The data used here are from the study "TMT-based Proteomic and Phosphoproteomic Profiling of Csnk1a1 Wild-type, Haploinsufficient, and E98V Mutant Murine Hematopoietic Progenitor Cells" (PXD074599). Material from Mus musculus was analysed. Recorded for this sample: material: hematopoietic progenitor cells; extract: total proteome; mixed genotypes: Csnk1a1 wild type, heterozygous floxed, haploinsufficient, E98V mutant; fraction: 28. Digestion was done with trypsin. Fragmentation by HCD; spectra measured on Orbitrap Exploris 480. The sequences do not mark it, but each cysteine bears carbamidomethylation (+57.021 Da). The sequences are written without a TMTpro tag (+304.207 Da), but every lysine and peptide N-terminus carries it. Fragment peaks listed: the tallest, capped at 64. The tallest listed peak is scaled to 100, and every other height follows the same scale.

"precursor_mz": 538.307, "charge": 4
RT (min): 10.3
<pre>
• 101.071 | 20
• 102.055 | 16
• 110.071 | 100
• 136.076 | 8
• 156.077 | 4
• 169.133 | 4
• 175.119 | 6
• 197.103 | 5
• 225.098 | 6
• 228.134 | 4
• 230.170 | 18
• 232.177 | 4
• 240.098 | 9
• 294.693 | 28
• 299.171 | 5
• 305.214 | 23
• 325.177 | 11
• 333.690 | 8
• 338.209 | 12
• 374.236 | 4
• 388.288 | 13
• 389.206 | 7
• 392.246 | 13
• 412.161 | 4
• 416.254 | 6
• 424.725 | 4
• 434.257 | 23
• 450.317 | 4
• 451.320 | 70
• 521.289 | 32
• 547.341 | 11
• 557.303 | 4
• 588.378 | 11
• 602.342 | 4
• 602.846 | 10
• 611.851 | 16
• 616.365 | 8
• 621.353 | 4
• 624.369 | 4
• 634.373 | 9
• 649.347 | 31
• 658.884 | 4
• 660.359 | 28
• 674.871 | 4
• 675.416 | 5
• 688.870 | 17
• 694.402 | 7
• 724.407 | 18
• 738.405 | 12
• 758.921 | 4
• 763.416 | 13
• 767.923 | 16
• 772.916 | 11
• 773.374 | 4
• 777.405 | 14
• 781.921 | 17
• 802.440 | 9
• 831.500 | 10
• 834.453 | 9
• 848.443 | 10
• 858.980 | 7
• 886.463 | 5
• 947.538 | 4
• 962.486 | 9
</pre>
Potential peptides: {"ELSEALTRN[+0.9840]GVSHK": 0.99}
PTMs: deamidation on N9
Calculated mass: 2149.1988 Da
Bonds covered: 12 of 13
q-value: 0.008
Protein: Glycine--tRNA ligase (Gars1, Q9CZD3)
Protein positions: 623-636
Protein's organism: Mus musculus
Stretches of unproven order: T7-R8
Fragment matches:
<pre>
• 101.071 | 20 = unassigned
• 102.055 | 16 = imm(E)
• 110.071 | 100 = imm(H)
• 136.076 | 8 = unassigned
• 156.077 | 4 = unassigned
• 169.133 | 4 = unassigned
• 175.119 | 6 = unassigned
• 197.103 | 5 = internal-SH-CO
• 225.098 | 6 = internal-SH
• 228.134 | 4 = unassigned
• 230.170 | 18 = unassigned
• 232.177 | 4 = unassigned
• 240.098 | 9 = unassigned
• 294.693 | 28 = y2^2
• 299.171 | 5 = unassigned
• 305.214 | 23 = intact tag
• 325.177 | 11 = unassigned
• 333.690 | 8 = unassigned
• 338.209 | 12 = y3^2
• 374.236 | 4 = unassigned
• 388.288 | 13 = unassigned
• 389.206 | 7 = unassigned
• 392.246 | 13 = unassigned
• 412.161 | 4 = unassigned
• 416.254 | 6 = y5^2
• 424.725 | 4 = unassigned
• 434.257 | 23 = b1
• 450.317 | 4 = unassigned
• 451.320 | 70 = y1
• 521.289 | 32 = unassigned
• 547.341 | 11 = b2
• 557.303 | 4 = unassigned
• 588.378 | 11 = y2
• 602.342 | 4 = y8^2
• 602.846 | 10 = b8^2
• 611.851 | 16 = unassigned
• 616.365 | 8 = b3-H2O
• 621.353 | 4 = unassigned
• 624.369 | 4 = unassigned
• 634.373 | 9 = b3
• 649.347 | 31 = unassigned
• 658.884 | 4 = y9^2
• 660.359 | 28 = b9^2
• 674.871 | 4 = unassigned
• 675.416 | 5 = y3
• 688.870 | 17 = b10^2
• 694.402 | 7 = y10^2
• 724.407 | 18 = unassigned
• 738.405 | 12 = b11^2
• 758.921 | 4 = y11^2
• 763.416 | 13 = b4
• 767.923 | 16 = unassigned
• 772.916 | 11 = b12-H2O^2
• 773.374 | 4 = unassigned
• 777.405 | 14 = unassigned
• 781.921 | 17 = b12^2
• 802.440 | 9 = y12^2
• 831.500 | 10 = y5
• 834.453 | 9 = b5
• 848.443 | 10 = unassigned
• 858.980 | 7 = y13^2
• 886.463 | 5 = unassigned
• 947.538 | 4 = b6
• 962.486 | 9 = unassigned
</pre>